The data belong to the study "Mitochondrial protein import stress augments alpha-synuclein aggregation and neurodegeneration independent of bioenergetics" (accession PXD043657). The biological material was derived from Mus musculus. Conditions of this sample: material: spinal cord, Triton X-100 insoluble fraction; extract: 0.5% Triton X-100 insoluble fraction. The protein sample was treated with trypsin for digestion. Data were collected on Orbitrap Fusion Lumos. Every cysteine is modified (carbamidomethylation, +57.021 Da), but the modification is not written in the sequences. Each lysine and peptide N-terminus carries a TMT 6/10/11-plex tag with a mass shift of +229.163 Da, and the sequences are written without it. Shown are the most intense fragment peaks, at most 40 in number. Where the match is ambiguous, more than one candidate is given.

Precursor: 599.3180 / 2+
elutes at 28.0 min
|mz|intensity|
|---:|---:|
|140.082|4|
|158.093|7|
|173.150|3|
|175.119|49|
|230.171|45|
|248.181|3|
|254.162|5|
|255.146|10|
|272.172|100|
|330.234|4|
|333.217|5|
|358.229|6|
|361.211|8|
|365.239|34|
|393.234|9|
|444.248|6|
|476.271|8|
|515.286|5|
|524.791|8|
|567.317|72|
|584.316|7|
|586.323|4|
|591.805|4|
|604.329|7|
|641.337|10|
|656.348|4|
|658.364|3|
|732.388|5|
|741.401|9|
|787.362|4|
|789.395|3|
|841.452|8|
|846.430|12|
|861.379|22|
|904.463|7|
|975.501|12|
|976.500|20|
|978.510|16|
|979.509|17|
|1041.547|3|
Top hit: YM[Oxidation]QQNIR
Probability correct: 0.99
Modified residues: oxidation on M2
Calculated monoisotopic mass: 1196.6175 Da
Cleavages seen: 3 of 6
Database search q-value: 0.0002
Protein match: Cadherin-2 (Cdh2, P15116)
Residues: 527-533
Protein's organism: Mus musculus
Residues the ladder does not order: Q3-I6
Peak annotations:
  158.09 y1-17
  175.12 y1
  230.17 tag ion
  365.24 a1
  393.23 b1
  476.27 b2-64
  567.32 parent-64^2
  604.33 b3-64
  641.34 y5-17
  658.36 y5
  732.39 b4-64
  741.40 y6-64
  846.43 b5-64